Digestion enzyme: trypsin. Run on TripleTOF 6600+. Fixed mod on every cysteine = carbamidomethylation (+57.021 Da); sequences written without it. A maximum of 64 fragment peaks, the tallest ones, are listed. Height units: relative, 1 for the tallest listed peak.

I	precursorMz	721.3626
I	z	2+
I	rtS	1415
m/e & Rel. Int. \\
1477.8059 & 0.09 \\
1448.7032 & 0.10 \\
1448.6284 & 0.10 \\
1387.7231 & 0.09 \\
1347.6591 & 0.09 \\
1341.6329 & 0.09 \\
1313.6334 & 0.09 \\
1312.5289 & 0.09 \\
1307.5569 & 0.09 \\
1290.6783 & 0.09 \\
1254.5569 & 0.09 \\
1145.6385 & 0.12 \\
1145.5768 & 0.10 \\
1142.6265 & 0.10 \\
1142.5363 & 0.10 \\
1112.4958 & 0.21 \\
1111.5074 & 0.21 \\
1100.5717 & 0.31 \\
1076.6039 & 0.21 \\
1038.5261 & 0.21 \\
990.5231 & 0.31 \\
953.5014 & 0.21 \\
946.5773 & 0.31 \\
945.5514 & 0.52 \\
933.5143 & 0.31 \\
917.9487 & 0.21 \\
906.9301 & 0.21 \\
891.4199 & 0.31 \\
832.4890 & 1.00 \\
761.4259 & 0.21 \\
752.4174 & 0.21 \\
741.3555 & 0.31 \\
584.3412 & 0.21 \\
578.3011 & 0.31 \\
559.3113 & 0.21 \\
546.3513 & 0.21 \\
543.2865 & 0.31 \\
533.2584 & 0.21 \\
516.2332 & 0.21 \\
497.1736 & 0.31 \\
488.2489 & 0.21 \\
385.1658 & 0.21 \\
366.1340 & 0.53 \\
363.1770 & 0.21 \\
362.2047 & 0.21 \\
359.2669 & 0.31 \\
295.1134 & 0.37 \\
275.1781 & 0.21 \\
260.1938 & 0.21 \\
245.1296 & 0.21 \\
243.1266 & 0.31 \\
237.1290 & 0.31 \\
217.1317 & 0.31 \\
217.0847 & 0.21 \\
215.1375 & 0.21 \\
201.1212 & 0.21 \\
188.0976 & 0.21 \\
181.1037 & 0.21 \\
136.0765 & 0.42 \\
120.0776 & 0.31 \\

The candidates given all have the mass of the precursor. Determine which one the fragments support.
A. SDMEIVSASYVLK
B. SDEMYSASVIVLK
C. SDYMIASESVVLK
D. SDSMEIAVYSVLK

C

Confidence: 98%
Assignments: 136.0765 = imm(Y), 260.1938 = y2, 359.2669 = y3, 366.1340 = b3, 497.1736 = b4, 761.4259 = y7, 832.4890 = y8, 945.5514 = y9, 1076.6039 = y10